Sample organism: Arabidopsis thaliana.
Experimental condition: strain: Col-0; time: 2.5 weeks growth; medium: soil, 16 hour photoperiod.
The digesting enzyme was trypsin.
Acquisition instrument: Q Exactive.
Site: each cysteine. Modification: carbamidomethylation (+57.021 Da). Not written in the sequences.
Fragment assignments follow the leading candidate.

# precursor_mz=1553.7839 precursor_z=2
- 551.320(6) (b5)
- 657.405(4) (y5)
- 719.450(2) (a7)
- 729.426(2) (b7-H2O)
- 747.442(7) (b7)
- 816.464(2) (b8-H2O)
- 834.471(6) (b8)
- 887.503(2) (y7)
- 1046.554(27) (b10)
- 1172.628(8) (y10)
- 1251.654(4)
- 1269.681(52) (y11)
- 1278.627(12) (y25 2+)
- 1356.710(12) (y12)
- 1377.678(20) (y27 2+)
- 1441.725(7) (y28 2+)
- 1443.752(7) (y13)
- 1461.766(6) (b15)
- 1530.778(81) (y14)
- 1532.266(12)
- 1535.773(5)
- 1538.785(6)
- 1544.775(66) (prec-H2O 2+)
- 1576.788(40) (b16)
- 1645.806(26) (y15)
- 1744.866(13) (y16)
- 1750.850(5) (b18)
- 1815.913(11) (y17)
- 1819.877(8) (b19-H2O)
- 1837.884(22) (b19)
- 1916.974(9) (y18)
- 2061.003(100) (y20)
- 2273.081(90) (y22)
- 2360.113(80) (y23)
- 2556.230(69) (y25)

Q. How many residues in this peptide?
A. 30 residues.

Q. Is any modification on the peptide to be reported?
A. Reportable modification: yes; cyclisation to pyroglutamate on the N-terminus.

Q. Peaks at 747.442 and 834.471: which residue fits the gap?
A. The gap is 87.029, which matches serine (S), residue mass 87.032.

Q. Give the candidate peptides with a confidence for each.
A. (pyro)-QLKPTPVSPDGSTAVDSSSPPSTTELQIQR
ID confidence: 0.99

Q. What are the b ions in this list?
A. b5, b7, b8, b10, b15, b16, b18 and b19.

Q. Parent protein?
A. AT3g61870/F21F14_40 (F21F14.40, Q9M277), residues 128 to 157 (other genes whose proteins hold it: 2).